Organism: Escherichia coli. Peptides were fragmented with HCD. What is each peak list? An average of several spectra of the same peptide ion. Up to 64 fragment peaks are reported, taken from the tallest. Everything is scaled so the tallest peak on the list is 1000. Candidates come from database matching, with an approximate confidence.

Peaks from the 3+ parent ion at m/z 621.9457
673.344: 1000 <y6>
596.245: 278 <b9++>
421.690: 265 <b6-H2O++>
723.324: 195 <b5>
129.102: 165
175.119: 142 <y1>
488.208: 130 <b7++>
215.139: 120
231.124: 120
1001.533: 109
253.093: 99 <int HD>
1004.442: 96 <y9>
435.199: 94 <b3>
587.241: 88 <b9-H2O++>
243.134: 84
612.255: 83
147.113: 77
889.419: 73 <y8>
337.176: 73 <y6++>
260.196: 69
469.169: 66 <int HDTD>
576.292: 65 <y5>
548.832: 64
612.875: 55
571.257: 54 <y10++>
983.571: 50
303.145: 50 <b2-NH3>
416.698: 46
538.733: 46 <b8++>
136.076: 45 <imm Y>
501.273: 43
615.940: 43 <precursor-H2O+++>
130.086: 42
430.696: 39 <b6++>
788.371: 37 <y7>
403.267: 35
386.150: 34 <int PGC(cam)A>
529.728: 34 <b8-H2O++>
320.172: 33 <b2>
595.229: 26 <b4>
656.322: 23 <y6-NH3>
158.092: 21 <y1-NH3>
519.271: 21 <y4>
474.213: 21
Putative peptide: YRDC(cam)KHDTDPGC(cam)AIR 99%
Elemental formula: C75H118N26O26S2
Theoretical neutral mass: 1862.8152 Da
Protein match: Small ribosomal subunit biogenesis GTPase RsgA (rsgA, P39286)